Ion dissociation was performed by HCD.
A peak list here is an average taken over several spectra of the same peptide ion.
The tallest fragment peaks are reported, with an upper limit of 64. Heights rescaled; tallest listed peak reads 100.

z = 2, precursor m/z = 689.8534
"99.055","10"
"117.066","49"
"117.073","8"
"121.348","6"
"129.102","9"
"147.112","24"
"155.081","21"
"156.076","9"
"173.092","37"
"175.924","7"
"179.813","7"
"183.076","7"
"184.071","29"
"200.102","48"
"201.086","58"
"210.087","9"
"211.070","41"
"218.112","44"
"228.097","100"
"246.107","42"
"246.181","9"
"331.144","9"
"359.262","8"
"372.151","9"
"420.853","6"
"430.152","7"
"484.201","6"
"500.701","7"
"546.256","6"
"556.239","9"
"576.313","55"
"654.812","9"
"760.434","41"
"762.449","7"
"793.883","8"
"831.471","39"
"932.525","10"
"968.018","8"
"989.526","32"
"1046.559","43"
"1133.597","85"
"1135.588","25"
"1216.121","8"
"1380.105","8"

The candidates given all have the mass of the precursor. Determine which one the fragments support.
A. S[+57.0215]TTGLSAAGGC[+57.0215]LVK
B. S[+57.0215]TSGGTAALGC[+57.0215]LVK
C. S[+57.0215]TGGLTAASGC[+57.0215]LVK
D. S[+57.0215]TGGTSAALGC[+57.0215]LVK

The peptide is S[+57.0215]TSGGTAALGC[+57.0215]LVK (B).

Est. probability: 0.99
Annotation:
- a1, 117.066
- y1-H2O, 129.102
- y1, 147.112
- int. TA-H2O, 155.081
- int. TA, 173.092
- a2, 218.112
- b2-H2O, 228.097
- b2, 246.107
- y2, 246.181
- int. LGC[+57.0215], 331.144
- y3, 359.262
- b4-H2O, 372.151
- y5, 576.313
- y7, 760.434
- y8, 831.471
- y9, 932.525
- y10, 989.526
- y11, 1046.559
- y12, 1133.597